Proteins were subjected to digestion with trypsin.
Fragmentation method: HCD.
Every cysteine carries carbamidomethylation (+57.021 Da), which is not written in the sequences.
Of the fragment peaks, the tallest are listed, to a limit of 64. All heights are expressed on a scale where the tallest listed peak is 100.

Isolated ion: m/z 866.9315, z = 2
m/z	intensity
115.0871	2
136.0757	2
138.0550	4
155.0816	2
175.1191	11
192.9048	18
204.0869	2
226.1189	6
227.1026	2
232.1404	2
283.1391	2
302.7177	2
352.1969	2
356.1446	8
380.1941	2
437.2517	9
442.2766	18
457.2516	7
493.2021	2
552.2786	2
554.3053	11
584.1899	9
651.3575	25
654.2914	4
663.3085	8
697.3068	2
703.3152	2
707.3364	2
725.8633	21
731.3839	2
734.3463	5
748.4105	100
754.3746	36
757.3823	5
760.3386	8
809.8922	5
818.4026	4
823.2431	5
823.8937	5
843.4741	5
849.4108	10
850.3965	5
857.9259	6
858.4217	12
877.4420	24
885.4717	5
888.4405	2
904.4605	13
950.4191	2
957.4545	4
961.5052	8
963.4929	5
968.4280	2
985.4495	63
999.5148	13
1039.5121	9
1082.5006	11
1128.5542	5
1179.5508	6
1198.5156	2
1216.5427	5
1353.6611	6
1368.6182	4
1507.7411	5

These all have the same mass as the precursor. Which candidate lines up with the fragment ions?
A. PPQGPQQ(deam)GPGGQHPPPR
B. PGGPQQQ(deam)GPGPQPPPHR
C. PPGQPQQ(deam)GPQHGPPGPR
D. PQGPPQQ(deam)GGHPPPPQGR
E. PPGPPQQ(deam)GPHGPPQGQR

It's D: PQGPPQQ(deam)GGHPPPPQGR.

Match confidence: 0.98
Peak identities: {"155.0816": "int. GP", "175.1191": "y1", "226.1189": "b2", "232.1404": "y2", "283.1391": "b3", "352.1969": "a4", "380.1941": "b4", "457.2516": "y4", "554.3053": "y5", "651.3575": "y6", "725.8633": "y14²⁺", "731.3839": "y7-NH3", "734.3463": "b7", "748.4105": "y7", "754.3746": "y15²⁺", "809.8922": "y16-NH3²⁺", "818.4026": "y16²⁺", "857.9259": "prec-H2O²⁺", "858.4217": "prec-NH3²⁺", "885.4717": "y8", "957.4545": "a10", "968.4280": "b10-NH3", "985.4495": "b10", "999.5148": "y10", "1082.5006": "b11", "1128.5542": "y11", "1179.5508": "b12", "1353.6611": "y13", "1507.7411": "y15"}